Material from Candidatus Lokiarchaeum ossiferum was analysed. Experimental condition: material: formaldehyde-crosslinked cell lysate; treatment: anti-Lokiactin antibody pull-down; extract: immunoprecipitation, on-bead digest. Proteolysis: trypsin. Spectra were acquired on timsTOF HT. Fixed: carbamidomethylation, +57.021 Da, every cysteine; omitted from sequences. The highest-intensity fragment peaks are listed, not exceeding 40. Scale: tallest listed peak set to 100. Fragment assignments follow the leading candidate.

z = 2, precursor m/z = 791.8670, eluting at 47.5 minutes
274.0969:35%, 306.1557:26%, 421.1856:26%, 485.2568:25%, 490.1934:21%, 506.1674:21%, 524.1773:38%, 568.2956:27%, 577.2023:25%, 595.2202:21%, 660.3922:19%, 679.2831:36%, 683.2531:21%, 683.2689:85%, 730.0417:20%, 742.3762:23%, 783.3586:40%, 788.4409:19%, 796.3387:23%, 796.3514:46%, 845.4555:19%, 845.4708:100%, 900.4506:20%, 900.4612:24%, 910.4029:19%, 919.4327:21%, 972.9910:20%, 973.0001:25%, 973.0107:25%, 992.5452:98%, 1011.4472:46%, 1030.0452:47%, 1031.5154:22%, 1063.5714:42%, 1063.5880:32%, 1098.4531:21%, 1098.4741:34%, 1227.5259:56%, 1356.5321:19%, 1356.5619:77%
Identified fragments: y2 = 306.1557, y3 = 421.1856, y5 = 683.2689, y6 = 796.3514, y7 = 910.4029, y8 = 1011.4472, y9 = 1098.4741, y10 = 1227.5259, y11 = 1356.5619, b4 = 485.2568, b8 = 900.4612, b9 = 1031.5154, parent-17^2 = 783.3586
Top hit: LIEESTNLMMDMR (99%)
Chemical formula: C64H111N17O23S3
Mass error: -0.4 ppm
Share of listed intensity explained: 38%
Backbone bonds with an ion: 10 of 12
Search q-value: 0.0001
Residues the ladder does not order: M12-R13